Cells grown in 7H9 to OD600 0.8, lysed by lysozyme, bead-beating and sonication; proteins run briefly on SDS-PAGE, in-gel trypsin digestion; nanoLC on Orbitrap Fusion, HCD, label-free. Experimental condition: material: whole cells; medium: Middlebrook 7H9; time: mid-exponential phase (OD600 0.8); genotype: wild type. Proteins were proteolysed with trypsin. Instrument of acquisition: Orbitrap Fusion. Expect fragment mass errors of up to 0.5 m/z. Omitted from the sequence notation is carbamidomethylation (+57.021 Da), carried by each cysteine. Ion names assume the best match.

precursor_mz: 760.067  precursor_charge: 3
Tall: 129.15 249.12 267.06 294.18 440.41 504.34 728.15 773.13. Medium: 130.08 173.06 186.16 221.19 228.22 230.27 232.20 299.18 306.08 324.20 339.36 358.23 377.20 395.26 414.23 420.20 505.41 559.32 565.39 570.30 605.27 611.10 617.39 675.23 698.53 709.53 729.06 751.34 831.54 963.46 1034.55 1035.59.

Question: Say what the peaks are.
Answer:
y1-H2O: 129.15
b2-H2O: 249.12
b2: 267.06
y2: 294.18
b3-H2O: 306.08
b3: 324.20
b4-H2O: 377.20
b4: 395.26
y4: 504.34
y4 M+1: 505.41
b6: 605.27
y5: 617.39
y6-H2O: 698.53
b16++: 831.54

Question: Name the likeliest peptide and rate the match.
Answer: EHGAPIKNIENQSSGVIPIM[Oxidation]K
Est. probability: 99%

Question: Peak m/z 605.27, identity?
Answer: Identity of m/z 605.27: b6 - the first 6 residues (EHGAPI), charge 1+.